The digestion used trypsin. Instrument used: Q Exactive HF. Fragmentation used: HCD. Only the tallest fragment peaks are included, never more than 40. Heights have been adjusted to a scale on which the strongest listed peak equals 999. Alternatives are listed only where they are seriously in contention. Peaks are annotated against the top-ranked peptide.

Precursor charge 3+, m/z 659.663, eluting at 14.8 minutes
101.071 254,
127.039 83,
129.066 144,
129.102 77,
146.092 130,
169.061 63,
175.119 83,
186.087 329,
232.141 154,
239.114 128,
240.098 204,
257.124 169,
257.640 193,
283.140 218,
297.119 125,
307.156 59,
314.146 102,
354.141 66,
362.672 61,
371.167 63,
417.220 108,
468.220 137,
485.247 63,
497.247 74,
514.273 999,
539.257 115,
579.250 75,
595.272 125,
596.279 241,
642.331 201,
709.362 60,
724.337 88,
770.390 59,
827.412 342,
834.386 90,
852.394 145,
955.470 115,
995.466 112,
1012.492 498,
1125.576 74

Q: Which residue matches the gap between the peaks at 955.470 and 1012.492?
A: A residue mass of 57.021, that of glycine (G), matches the observed gap of 57.022.

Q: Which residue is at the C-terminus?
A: Arginine (R)

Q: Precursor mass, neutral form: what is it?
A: Neutral mass: 1975.967 Da; formula: (m/z − 1.00728) × 3.

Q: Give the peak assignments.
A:
514.27 y5
1012.49 y10
827.41 y8
186.09 GQ internal
101.07 a1
596.28 b6
283.14 QPG internal
240.10 b2-NH3
642.33 y6
257.64 y5^2+
257.12 b2
232.14 y2
852.39 b8
468.22 PGQGQ internal
239.11 b2-H2O
955.47 y9
539.26 b5
995.47 y10-NH3
417.22 y4
314.15 QGQ internal
834.39 b8-H2O
724.34 b7
175.12 y1
579.25 b6-NH3
1125.58 y11
497.25 y5-NH3
371.17 GQGQ internal
770.39 y7

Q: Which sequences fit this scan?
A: {"QQPGQGQQIGQGQQPGQGR": "98%"}

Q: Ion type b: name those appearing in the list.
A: b2, b5, b6, b7 and b8.